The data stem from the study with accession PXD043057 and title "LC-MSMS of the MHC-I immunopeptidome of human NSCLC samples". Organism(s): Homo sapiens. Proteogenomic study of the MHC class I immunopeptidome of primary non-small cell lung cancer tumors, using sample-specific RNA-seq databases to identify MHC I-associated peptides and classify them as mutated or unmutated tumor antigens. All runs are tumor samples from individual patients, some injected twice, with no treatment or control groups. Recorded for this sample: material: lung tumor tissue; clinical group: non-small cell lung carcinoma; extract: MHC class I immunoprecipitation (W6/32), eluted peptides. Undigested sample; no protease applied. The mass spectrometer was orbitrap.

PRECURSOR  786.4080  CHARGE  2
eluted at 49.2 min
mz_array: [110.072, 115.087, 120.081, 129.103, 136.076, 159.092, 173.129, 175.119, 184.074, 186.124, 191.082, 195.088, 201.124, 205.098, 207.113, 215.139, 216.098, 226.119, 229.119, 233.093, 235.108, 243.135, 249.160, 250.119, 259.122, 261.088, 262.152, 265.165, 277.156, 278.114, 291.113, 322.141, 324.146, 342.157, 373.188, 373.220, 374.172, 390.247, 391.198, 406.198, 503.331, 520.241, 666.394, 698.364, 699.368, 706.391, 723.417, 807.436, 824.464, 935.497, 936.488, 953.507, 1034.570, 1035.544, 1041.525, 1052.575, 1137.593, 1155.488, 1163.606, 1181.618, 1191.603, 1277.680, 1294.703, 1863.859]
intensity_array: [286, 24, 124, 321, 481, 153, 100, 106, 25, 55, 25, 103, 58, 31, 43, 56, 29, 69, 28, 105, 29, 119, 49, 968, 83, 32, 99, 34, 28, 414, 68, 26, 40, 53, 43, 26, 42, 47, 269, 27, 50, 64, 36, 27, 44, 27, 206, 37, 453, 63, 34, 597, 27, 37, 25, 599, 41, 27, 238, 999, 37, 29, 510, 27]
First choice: NYIEVETGYLKSR
Chance of being right: 0.99
Elemental formula: C70H110N18O23
Monoisotopic mass: 1570.7991 Da
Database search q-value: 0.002
Fragment matches: 175.119 [y1], 262.152 [y2], 390.247 [y3], 503.331 [y4], 666.394 [y5], 723.417 [y6], 824.464 [y7], 953.507 [y8], 1052.575 [y9], 1181.618 [y10], 1294.703 [y11], 278.114 [b2], 391.198 [b3], 520.241 [b4], 373.220 [y3-NH3], 706.391 [y6-NH3], 807.436 [y7-NH3], 935.497 [y8-H2O], 936.488 [y8-NH3], 1034.570 [y9-H2O], 1035.544 [y9-NH3], 1163.606 [y10-H2O], 1277.680 [y11-NH3], 261.088 [b2-NH3], 373.188 [b3-H2O], 374.172 [b3-NH3], 250.119 [a2], 201.124 [EV-CO internal], 215.139 [IE-CO internal], 229.119 [EV internal], 243.135 [IE internal], 249.160 [YI-CO internal], 277.156 [YI internal], 322.141 [TGY internal], 406.198 [YIE internal], 136.076 [Y immonium]